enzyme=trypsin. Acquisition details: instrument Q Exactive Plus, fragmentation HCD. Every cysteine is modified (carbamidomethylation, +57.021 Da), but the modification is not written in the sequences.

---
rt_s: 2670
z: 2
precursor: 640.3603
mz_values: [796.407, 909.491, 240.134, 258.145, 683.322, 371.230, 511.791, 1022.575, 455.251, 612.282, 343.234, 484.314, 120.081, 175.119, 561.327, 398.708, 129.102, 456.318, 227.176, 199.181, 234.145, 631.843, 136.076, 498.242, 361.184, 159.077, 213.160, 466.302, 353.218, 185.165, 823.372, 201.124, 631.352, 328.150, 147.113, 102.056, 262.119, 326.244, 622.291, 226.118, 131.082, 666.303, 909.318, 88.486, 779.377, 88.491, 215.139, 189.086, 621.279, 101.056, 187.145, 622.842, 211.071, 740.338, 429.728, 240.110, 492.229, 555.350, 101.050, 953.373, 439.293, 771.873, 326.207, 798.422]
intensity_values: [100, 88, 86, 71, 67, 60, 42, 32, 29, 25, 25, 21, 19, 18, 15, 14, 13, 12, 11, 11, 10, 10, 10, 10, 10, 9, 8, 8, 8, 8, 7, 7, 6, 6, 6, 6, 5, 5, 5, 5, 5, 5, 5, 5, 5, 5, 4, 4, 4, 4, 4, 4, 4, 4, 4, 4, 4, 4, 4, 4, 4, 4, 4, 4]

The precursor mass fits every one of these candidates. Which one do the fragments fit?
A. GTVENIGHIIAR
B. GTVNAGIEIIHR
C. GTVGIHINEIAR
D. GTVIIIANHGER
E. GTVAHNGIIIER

Option D.

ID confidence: 99%
Peak labels:
y7	796.407
y8	909.491
b3-H2O	240.134
b3	258.145
y6	683.322
b4	371.230
y9++	511.791
y9	1022.575
y8++	455.251
y5	612.282
a4	343.234
b5	484.314
y1	175.119
y10++	561.327
y7++	398.708
a5	456.318
int II	227.176
int II-CO	199.181
prec-NH3++	631.843
y4	498.242
y3	361.184
b2	159.077
int VI	213.160
b5-H2O	466.302
b4-H2O	353.218
int VI-CO	185.165
int TV	201.124
prec-H2O++	631.352
imm. E	102.056
int VII	326.244
a2	131.082
y6-NH3	666.303
y7-NH3	779.377